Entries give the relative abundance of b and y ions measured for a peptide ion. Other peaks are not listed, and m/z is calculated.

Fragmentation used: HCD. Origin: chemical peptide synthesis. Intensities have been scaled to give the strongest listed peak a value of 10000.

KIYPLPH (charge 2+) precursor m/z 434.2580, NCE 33
156.077  3000 y1+
242.186  1300 b2+
253.130  10000 y2+
366.214  500 y3+
370.211  100 y6++
405.250  500 b3+
463.266  1899 y4+
502.302  300 b4+
615.386  600 b5+
626.330  2200 y5+
739.414  200 y6+

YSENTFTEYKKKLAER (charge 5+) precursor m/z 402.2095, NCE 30
175.119  3101 y1+
188.103  200 y3++
244.645  400 y4++
251.103  1700 b2+
291.527  200 y7+++
304.162  800 y2+
308.692  800 y5++
345.882  2500 y8+++
372.740  1600 y6++
375.199  3899 y3+
380.145  600 b3+
388.896  600 y9+++
422.579  10000 y10+++
436.787  2200 y7++
471.601  3101 y11+++
488.283  4700 y4+
494.188  800 b4+
505.284  200 y12+++
518.319  7002 y8++
568.626  500 b14+++
582.840  3101 y9++
595.236  500 b5+
616.378  2800 y5+
633.364  4800 y10++
706.898  500 y11++
744.473  2100 y6+
872.568  300 y7+

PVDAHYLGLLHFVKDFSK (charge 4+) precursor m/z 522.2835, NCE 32
147.113  2700 y1+
197.128  2300 b2+
234.145  2100 y2+
260.629  5298 b5++
312.155  2300 b3+
312.671  100 y5++
342.161  5200 b6++
362.205  200 y6++
381.213  4199 y3+
383.193  1899 b4+
398.703  1200 b7++
406.221  3101 b11+++
427.214  1500 b8++
435.740  2300 y7++
455.243  1200 b12+++
483.756  1801 b9++
488.266  300 b13+++
496.240  2000 y4+
504.269  4500 y8++
520.251  8799 b5+
522.961  600 y13+++
540.298  800 b10++
560.811  2200 y9++
568.647  2000 y14+++
569.307  2400 b15+++
592.326  2900 y15+++
608.827  2100 b11++
617.353  700 y10++
618.330  300 b16+++
624.335  4099 y5+
630.668  7100 y16+++
645.864  10000 y11++
663.691  7402 y17+++
682.362  500 b12++
683.315  1300 b6+
702.406  7500 y12++
723.404  4299 y6+
731.896  300 b13++
783.938  3899 y13++
795.943  200 b14++
796.399  400 b7+
852.467  900 y14++
853.420  1300 b8+
870.472  4800 y7+
887.986  300 y15++
945.499  400 y16++
966.504  2000 b9+
1007.531  1700 y8+
1079.588  1200 b10+
1120.615  300 y9+

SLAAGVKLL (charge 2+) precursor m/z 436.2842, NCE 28
132.102  900 y1+
201.123  7500 b2+
245.186  300 y2+
272.160  3601 b3+
336.226  300 y7++
343.198  400 b4+
373.281  2200 y3+
392.768  100 y8++
400.219  200 b5+
472.349  400 y4+
499.287  300 b6+
529.371  3101 y5+
600.408  3899 y6+
627.382  100 b7+
671.445  10000 y7+
740.466  600 b8+

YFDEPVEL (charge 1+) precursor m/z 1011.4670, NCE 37
132.102  1169 y1+
261.145  1818 y2+
311.139  5322 b2+
360.213  909 y3+
426.166  10000 b3+
457.266  3635 y4+
555.209  1039 b4+
652.261  260 b5+
751.330  260 b6+